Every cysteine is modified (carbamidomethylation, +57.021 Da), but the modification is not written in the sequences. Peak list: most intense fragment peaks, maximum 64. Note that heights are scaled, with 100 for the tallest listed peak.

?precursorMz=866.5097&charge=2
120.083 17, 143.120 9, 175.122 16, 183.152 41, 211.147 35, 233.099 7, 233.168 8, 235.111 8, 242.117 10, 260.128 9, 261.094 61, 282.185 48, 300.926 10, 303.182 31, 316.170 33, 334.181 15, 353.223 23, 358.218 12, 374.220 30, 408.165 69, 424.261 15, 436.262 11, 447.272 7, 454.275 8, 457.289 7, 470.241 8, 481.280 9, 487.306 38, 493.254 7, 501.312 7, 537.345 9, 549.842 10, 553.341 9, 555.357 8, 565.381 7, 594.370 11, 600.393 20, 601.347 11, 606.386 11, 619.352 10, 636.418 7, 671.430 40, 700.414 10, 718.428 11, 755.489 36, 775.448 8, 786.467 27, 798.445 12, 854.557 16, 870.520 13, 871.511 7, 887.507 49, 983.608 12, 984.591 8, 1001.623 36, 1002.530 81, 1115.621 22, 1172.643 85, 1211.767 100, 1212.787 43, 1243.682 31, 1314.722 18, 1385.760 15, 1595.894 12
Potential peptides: {"MEFLPLFVPLVIGTR": "99%"}
Calculated monoisotopic mass: 1730.9793 Da | Share of listed intensity explained: 32% | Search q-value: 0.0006 | Residues the ladder does not order: M1-E2, P5-L6, P9-T14
Peak labels: 120.083 [Imm-F], 175.122 [y1], 233.099 [a2], 261.094 [b2], 316.170 [y3-NH3], 358.218 [internal-FLP], 408.165 [b3], 457.289 [internal-PLFV], 501.312 [y9++], 606.386 [y11++], 755.489 [y7], 854.557 [y8], 983.608 [y9-H2O], 984.591 [y9-NH3], 1001.623 [y9], 1211.767 [y11]

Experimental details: For digestion, trypsin was used. The mass spectrometer used was Q Exactive HF-X, with HCD as the fragmentation method.